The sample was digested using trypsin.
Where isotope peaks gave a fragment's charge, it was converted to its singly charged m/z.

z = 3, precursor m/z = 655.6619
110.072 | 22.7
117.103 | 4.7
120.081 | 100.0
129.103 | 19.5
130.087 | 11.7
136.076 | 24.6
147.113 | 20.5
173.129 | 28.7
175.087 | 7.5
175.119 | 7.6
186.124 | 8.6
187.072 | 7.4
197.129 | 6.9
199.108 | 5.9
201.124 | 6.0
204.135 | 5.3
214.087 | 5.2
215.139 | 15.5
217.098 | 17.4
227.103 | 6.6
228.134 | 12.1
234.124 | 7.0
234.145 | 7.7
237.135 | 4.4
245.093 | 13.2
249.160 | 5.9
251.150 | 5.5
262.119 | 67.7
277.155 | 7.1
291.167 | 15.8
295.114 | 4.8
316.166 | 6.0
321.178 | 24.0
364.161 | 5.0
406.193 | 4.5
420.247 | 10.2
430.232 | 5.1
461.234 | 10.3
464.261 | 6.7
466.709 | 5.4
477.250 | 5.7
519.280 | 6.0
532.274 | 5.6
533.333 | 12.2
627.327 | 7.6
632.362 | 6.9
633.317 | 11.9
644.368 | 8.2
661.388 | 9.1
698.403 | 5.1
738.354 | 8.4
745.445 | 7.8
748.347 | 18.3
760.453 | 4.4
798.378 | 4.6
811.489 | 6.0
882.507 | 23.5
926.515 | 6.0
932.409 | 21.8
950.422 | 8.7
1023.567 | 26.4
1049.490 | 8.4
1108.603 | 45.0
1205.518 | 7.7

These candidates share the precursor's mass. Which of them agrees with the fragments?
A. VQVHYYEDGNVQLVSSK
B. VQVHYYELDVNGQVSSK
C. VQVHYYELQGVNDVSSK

Choice A (VQVHYYEDGNVQLVSSK).

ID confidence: confident
Fragment annotation: [(110.072, "immonium H"), (129.103, "y1-H2O"), (130.087, "y1-NH3"), (136.076, "immonium Y"), (147.113, "y1"), (228.134, "b2"), (234.145, "y2"), (321.178, "y3"), (420.247, "y4"), (464.261, "b4"), (533.333, "y5"), (627.327, "b5"), (644.368, "y6-NH3"), (661.388, "y6"), (760.453, "y7"), (1205.518, "b10")]